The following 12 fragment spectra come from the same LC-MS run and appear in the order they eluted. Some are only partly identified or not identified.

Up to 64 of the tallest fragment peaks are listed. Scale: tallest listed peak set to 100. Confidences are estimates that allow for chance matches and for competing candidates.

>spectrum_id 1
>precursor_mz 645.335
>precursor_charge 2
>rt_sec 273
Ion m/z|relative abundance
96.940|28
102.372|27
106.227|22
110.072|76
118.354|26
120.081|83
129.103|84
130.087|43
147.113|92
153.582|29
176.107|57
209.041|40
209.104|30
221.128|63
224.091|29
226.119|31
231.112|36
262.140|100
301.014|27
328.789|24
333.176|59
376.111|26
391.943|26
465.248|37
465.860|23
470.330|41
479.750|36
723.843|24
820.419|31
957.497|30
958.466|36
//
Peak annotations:
y2: 262.140
y1: 147.113
y1-H2O: 129.103
immonium F: 120.081
immonium H: 110.072
a2: 221.128
y3: 333.176
y1-NH3: 130.087
b2-H2O: 231.112
b7: 820.419
int. HA: 209.104
b8: 957.497
Candidates, best first:
* FTVQRSTHADK [0.90]
Explained intensity: 55% | Cleavages seen: 4 of 10 | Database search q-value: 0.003 | From protein: Small ribosomal subunit protein uS10 (rpsJ, A0A0K2G9K4)

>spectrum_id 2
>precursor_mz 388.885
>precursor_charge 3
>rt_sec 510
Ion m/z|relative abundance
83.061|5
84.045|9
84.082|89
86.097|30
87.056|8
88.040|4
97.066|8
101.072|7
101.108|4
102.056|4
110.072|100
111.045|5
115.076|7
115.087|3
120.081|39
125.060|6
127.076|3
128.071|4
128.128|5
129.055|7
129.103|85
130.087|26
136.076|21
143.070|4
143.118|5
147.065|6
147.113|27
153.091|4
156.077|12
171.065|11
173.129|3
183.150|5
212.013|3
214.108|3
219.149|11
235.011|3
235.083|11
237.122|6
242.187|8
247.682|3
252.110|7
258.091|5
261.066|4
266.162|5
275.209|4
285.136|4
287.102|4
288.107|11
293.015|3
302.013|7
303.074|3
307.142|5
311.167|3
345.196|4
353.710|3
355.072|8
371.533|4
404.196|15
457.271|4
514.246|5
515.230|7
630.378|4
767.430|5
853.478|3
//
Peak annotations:
immonium H: 110.072
immonium K-NH3: 84.082
y1-H2O: 129.103
immonium F: 120.081
immonium L/I: 86.097
y1: 147.113
y1-NH3: 130.087
b2-NH3: 235.083
a1: 87.056
b2: 252.110
y2-H2O: 266.162
immonium K: 101.108
y7 2+: 457.271
b5 2+: 311.167
Candidates, best first:
* NHVRNIFHK [0.90]
Explained intensity: 60% | Cleavages seen: 3 of 8 | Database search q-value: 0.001 | From protein: Transcriptional regulatory protein LiaR (liaR, A0A0K2G7I0)

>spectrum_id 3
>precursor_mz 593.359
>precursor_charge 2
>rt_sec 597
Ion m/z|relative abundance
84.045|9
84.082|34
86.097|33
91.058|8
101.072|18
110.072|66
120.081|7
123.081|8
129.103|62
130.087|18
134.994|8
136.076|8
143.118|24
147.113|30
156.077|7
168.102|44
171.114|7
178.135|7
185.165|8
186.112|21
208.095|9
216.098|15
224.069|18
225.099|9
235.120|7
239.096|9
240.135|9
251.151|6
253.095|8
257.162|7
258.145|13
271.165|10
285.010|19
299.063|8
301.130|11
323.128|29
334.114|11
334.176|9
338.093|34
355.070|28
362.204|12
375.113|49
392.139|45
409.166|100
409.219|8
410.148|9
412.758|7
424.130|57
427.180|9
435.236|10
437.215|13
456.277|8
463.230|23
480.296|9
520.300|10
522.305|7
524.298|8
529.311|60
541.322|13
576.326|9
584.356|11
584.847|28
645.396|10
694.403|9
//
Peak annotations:
y1-H2O: 129.103
immonium K-NH3: 84.082
immonium L/I: 86.097
y1: 147.113
precursor-NH3 2+: 584.847
y1-NH3: 130.087
immonium Q: 101.072
b4: 541.322
y2-NH3: 258.145
y3: 362.204
precursor-H2O 2+: 584.356
b9 2+: 520.300
y6: 645.396
immonium Q-NH3: 84.045
b6-NH3: 694.403
b4-NH3: 524.298
b8 2+: 456.277
b7 2+: 412.758
y2-H2O: 257.162
Candidates, best first:
* RRLDVALSQK [0.90]
Explained intensity: 28% | Cleavages seen: 4 of 9 | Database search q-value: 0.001 | From protein: Dihydroxy-acid dehydratase (ilvD, A0A0K2GGT9)

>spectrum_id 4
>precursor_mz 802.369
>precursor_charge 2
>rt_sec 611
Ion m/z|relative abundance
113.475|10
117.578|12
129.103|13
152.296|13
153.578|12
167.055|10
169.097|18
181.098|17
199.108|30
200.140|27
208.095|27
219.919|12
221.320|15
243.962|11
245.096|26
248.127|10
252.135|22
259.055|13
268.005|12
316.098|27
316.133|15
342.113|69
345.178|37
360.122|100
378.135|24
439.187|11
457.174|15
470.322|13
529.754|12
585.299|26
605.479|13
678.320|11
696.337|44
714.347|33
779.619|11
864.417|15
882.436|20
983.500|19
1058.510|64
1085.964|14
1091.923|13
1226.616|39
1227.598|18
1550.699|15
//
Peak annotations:
b3-H2O: 360.122
y12: 1058.510
y14: 1226.616
y4: 345.178
y6-NH3: 585.299
b3: 378.135
int. M[+15.9949]PA: 316.133
b4-H2O: 457.174
y12 2+: 529.754
y15-H2O 2+: 678.320
y3: 248.127
Candidates, best first:
* ETM[+15.9949]PAPSGSGAKEPTAG [0.90]
Explained intensity: 36% | Cleavages seen: 4 of 16 | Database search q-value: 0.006 | From protein: Polyribonucleotide nucleotidyltransferase (pnp, A0A0K2GJQ2)

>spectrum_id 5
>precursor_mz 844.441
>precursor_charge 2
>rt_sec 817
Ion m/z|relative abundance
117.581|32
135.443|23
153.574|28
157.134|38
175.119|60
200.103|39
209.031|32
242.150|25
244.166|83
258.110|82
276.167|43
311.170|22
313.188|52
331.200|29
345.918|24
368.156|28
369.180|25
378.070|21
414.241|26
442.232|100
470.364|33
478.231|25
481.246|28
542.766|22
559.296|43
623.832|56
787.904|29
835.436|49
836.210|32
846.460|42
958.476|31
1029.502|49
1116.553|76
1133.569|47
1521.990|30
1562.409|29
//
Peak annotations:
b4: 442.232
int. QE: 258.110
y11-NH3: 1116.553
y1: 175.119
y12 2+: 623.832
b3: 313.188
y10-NH3: 1029.502
precursor-H2O 2+: 835.436
y11: 1133.569
y5-NH3: 559.296
y2: 276.167
y8: 846.460
int. AQ: 200.103
a2: 157.134
y9-NH3: 958.476
y15 2+: 787.904
Candidates, best first:
* LAQELSAEQAAGSRTR [0.90]
Explained intensity: 58% | Cleavages seen: 7 of 15 | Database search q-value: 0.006 | From protein: OmpA-like domain-containing protein (NITMOv2_2507, A0A0K2GD97)

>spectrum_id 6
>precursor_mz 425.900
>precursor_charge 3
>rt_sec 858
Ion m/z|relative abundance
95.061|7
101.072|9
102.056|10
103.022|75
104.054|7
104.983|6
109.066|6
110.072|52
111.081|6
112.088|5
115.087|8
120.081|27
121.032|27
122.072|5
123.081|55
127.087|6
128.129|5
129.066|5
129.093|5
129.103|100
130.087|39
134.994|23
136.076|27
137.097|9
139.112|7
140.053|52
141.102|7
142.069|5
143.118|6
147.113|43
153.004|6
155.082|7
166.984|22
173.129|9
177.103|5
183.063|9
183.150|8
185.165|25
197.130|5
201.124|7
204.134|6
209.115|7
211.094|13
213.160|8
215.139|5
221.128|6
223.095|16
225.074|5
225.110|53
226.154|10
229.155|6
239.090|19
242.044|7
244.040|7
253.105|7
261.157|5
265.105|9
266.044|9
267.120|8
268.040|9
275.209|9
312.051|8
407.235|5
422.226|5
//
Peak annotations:
y1-H2O: 129.103
y1: 147.113
y1-NH3: 130.087
a2: 185.165
immonium E: 102.056
y2: 275.209
b2: 213.160
immonium M: 104.054
Candidates, best first:
* VLEGPGM[+15.9949]GLMKK [0.65]
* VLEGPGMGLM[+15.9949]KK [0.25]
From protein: ATP-citrate lyase, beta subunit (aclB, A0A0K2G827)

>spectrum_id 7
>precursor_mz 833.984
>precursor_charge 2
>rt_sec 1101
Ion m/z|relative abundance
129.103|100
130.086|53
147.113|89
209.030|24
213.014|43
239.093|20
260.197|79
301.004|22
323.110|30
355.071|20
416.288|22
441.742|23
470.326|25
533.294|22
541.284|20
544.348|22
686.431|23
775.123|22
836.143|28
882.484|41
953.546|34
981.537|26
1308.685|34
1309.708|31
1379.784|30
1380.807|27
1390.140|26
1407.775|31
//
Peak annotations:
y1-H2O: 129.103
y1: 147.113
y2: 260.197
y1-NH3: 130.086
b8: 882.484
b14: 1308.685
b15: 1407.775
a15: 1379.784
b9: 981.537
b8 2+: 441.742
y8: 686.431
y4: 416.288
y6: 544.348
Candidates, best first:
* VRQAVEAQVAAGAGVIK [0.90]
Explained intensity: 59% | Cleavages seen: 7 of 16 | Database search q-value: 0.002 | From protein: Putative Imidazolonepropionase (NITMOv2_1037, A0A0K2G946)

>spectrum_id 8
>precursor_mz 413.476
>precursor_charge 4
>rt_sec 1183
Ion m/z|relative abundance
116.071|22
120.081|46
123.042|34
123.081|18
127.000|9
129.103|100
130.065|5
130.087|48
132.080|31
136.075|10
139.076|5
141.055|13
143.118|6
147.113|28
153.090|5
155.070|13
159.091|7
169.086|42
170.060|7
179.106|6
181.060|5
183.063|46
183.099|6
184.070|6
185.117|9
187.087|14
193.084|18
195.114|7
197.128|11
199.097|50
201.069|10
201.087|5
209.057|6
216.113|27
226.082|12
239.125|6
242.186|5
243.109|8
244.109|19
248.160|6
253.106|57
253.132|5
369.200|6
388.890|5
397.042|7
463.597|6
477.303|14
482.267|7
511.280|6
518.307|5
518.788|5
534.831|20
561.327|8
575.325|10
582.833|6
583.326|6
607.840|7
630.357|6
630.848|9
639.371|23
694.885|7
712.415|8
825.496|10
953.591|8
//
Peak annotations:
y1-H2O: 129.103
y1-NH3: 130.087
immonium F: 120.081
y1: 147.113
y10 2+: 639.371
y2-NH3 2+: 116.071
y10-NH3 2+: 630.848
y11-NH3 2+: 694.885
y4: 482.267
y9 2+: 582.833
y2: 248.160
y10-H2O 2+: 630.357
y9 3+: 388.890
y8 2+: 518.307
Candidates, best first:
* MNQLERIQRSFTK [0.99]
Explained intensity: 32% | Cleavages seen: 6 of 12 | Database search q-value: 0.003 | From protein: Large ribosomal subunit protein bL19 (rplS, A0A0K2GG95)

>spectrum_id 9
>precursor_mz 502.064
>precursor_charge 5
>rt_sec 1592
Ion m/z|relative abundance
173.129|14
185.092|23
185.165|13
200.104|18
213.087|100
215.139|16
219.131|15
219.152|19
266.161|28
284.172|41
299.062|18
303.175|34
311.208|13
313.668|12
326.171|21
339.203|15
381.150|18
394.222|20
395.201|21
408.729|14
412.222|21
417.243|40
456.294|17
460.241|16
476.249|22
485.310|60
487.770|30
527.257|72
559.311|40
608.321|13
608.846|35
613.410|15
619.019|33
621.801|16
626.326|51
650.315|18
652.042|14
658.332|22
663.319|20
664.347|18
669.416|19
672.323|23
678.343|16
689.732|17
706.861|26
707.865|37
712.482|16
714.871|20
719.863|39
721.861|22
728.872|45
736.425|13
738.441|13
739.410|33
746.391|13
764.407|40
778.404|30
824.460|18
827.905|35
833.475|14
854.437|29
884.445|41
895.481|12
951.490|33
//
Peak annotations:
y4: 527.257
y5: 626.326
b13 2+: 728.872
y2: 284.172
b16 2+: 884.445
b13-H2O 2+: 719.863
y6: 739.410
y8: 951.490
b14 2+: 778.404
y7: 854.437
y2-H2O: 266.161
y8 2+: 476.249
y3-NH3: 395.201
int. PDL: 326.171
y3-H2O: 394.222
int. DQH: 381.150
b12 2+: 678.343
a2: 215.139
y5-H2O: 608.321
y5 2+: 313.668
Candidates, best first:
* IERAYGGFARSFTVPDLVDQHK [0.90]
Explained intensity: 37% | Cleavages seen: 8 of 21 | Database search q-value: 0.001 | From protein: Heat shock protein, Hsp20 family (NITMOv2_2172, A0A0K2GCK4)

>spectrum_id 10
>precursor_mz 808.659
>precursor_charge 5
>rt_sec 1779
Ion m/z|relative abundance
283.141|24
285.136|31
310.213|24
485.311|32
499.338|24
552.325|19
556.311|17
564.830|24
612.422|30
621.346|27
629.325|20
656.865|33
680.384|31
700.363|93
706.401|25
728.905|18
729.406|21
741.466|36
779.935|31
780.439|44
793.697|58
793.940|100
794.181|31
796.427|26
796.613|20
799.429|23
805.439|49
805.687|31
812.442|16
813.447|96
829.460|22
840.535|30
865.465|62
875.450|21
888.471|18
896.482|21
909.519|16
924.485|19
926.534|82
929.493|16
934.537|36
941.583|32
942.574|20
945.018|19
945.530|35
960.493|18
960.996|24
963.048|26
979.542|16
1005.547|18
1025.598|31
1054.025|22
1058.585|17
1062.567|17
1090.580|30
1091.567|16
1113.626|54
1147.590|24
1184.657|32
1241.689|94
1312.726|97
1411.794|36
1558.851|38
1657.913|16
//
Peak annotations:
y13: 1312.726
b8: 813.447
y12: 1241.689
b7: 700.363
b9: 926.534
y10: 1113.626
b15-NH3 2+: 780.439
y15: 1558.851
y6: 741.466
y18 2+: 934.537
y14: 1411.794
b18 2+: 945.530
y13 2+: 656.865
y8: 941.583
y11: 1184.657
int. PQRAVQ: 680.384
y15 2+: 779.935
b10: 1025.598
y7: 840.535
y5: 612.422
y12 2+: 621.346
y19 2+: 963.048
b8-NH3: 796.427
y14 2+: 706.401
int. LVP: 310.213
int. QGP: 283.141
y4: 499.338
y16 2+: 829.460
b6: 629.325
int. PQRAV: 552.325
y29 3+: 1005.547
y16: 1657.913
Candidates, best first:
* GTVKENAILVPQRAVQQGPQGPIVFVAGAGDTVEIRPVK [0.99]
Explained intensity: 59% | Cleavages seen: 20 of 38 | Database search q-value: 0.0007 | From protein: RND efflux system, membrane fusion protein (NITMOv2_0024, A0A0K2G6A9)

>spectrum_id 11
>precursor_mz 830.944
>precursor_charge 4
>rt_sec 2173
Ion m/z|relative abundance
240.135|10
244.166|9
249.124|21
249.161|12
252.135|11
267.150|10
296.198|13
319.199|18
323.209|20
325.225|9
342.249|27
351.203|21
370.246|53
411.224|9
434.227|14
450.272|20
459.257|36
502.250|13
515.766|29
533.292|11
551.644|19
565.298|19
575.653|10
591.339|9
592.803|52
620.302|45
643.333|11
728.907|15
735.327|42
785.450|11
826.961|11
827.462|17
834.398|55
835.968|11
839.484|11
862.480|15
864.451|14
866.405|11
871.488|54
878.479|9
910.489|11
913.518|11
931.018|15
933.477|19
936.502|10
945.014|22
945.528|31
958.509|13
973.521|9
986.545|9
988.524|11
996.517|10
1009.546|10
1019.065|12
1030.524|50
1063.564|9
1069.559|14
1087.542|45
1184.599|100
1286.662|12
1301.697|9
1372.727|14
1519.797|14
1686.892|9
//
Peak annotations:
y11: 1184.599
y7: 834.398
b17 2+: 871.488
b4: 370.246
y11 2+: 592.803
y9: 1030.524
y5: 620.302
y10: 1087.542
y6: 735.327
y9 2+: 515.766
a4: 342.249
b18 2+: 945.014
int. PGPV: 351.203
int. FT: 249.124
b5-NH3: 450.272
int. PGPVVD: 565.298
y8: 933.477
y3: 319.199
b16-NH3 2+: 827.462
b17-H2O 2+: 862.480
b14 2+: 728.907
y4: 434.227
int. PVV: 296.198
y12 2+: 643.333
b16-H2O 2+: 826.961
b15 2+: 785.450
int. PGP: 252.135
b16 2+: 835.968
b18-NH3 2+: 936.502
b3-NH3: 240.135
b19-H2O 2+: 1009.546
int. PVVD: 411.224
Candidates, best first:
* KAGIPLTQTRVGSM[+15.9949]LTAFFTPGPVVDWDTAK [0.99]
Explained intensity: 67% | Cleavages seen: 16 of 30 | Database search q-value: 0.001 | From protein: Glutamate-1-semialdehyde 2,1-aminomutase (hemL, A0A0K2GJ57)

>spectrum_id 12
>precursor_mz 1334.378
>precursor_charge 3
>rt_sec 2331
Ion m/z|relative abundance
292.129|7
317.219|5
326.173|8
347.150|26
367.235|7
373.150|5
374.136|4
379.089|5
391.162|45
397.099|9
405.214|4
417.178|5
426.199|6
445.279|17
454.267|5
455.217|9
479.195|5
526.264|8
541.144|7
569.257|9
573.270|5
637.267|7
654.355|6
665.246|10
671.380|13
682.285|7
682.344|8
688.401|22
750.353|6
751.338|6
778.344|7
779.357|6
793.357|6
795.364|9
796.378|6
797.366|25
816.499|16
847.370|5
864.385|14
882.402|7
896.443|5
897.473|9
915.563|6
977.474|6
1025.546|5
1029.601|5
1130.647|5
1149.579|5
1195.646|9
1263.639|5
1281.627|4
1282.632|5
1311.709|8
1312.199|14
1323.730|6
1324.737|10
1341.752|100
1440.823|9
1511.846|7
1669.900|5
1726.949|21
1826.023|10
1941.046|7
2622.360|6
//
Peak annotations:
y14: 1341.752
b3: 391.162
y8: 688.401
y19: 1726.949
y5: 445.279
y9: 816.499
b8-H2O: 864.385
y14 2+: 671.380
y14-NH3: 1324.737
y20: 1826.023
int. PIDEN: 569.257
b7: 795.364
int. PIDE: 455.217
y15: 1440.823
int. PID: 326.173
int. PIDENL: 682.344
int. PNTNV: 526.264
y16: 1511.846
b6: 682.285
b7-NH3: 778.344
b8: 882.402
int. YGA: 292.129
y21: 1941.046
b9-H2O: 977.474
y14-H2O: 1323.730
y27: 2622.360
y10: 915.563
int. PNTNVK: 654.355
y3: 317.219
b3-H2O: 373.150
y11: 1029.601
y12: 1130.647
b3-NH3: 374.136
int. YGAL: 405.214
Candidates, best first:
* NEFYGALSILGTIPIDENLDVGGTAVPNTNVKGSVGAGLK [0.90]
Explained intensity: 65% | Cleavages seen: 18 of 39 | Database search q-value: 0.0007 | From protein: Outer membrane protein beta-barrel domain-containing protein (NITMOv2_4554, A0A0K2GJ06)

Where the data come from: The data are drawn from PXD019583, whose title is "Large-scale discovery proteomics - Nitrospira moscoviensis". Species sampled: Nitrospira moscoviensis. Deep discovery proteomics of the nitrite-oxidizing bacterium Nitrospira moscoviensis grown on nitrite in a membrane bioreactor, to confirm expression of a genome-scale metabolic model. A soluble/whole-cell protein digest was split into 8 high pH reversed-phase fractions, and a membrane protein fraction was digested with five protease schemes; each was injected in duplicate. The sample: strain: M-1; genome: NZ_CP011801.1; material: cells; medium: NOB mineral salts medium with nitrite; setting: membrane bioreactor, steady state; extract: membrane protein fraction (DDM solubilised). Peptides were generated by digestion with trypsin. The measurements were made on Q Exactive.